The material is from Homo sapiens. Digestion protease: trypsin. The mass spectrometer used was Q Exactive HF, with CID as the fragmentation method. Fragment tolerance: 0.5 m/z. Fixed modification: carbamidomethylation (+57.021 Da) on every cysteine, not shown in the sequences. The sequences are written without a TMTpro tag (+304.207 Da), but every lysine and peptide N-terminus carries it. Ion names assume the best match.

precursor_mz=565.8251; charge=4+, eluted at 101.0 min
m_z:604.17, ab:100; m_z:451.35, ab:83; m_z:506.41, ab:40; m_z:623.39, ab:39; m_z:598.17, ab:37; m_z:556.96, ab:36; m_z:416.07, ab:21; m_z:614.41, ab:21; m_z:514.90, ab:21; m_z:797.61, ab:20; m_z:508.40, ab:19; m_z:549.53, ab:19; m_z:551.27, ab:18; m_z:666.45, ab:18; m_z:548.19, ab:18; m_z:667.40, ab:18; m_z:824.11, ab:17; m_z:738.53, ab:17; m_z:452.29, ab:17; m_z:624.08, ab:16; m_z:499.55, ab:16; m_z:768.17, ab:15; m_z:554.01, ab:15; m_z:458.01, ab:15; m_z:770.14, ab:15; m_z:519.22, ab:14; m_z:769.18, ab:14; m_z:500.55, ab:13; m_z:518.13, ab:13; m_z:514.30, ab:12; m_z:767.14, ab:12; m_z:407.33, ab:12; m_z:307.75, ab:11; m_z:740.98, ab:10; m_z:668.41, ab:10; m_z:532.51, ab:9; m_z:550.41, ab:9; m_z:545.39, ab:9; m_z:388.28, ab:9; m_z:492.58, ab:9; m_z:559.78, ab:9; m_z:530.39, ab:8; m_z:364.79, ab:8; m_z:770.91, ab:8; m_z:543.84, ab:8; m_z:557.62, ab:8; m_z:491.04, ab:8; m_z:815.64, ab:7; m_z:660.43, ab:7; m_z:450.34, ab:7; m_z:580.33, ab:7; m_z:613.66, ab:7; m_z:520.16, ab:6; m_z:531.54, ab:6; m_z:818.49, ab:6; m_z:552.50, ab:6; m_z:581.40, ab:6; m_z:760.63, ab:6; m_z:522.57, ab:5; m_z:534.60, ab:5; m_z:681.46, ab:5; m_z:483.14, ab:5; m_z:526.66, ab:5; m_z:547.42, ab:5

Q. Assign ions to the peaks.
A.
451.35  y1 +K
614.41  y2 +Y
508.40  y6^2
519.22  b2 +TI
666.45  b3 +F
623.39  b5^2 +FK
738.53  b7^2 +DD
767.14  b8^2 +G
824.11  b9^2 +N
452.29  y1+i
520.16  b2+i

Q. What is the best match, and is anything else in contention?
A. TIFFKDDGNYK 99%